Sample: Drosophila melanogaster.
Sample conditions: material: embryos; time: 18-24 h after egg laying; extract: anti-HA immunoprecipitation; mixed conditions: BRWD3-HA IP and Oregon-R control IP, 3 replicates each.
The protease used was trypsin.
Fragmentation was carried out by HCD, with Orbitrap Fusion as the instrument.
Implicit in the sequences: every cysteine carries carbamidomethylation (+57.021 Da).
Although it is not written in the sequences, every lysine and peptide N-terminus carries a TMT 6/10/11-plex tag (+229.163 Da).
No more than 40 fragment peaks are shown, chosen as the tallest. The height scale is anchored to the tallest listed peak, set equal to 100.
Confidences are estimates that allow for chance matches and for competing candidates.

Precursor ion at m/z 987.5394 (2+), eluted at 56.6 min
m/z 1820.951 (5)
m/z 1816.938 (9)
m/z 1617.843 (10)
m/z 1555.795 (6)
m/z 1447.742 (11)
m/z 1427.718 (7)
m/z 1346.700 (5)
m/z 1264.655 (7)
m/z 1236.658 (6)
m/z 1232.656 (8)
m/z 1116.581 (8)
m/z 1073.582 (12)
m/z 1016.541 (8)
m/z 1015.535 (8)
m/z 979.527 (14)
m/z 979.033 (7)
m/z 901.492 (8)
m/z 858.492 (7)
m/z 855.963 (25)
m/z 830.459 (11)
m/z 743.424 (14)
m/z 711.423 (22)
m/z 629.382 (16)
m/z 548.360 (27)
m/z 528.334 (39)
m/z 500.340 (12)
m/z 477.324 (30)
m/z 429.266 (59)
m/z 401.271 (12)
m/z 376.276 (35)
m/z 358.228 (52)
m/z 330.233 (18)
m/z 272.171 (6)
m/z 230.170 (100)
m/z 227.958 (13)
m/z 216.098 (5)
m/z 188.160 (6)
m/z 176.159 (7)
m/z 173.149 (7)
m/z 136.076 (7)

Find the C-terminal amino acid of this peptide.
Lysine (K).

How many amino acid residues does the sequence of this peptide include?
The peptide has 14 residues.

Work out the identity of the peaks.
230.170: intact tag
429.266: b2
358.228: b1
528.334: b3
376.276: y1
477.324: y2
548.360: y3
711.423: y4
330.233: a1
629.382: b4
743.424: b5
979.527: p-NH3^2 iso1
1073.582: y7
401.271: a2
500.340: a3
830.459: b6
1116.581: b9
1016.541: b8 iso1
1015.535: b8
901.492: b7
136.076: immonium Y
858.492: y5
979.033: p-NH3^2
216.098: int. TN

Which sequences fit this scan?
QAVTNSANTFYATK 0.99

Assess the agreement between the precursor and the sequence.
The calculated value is m/z 987.5385, and the resulting error is +0.9 ppm.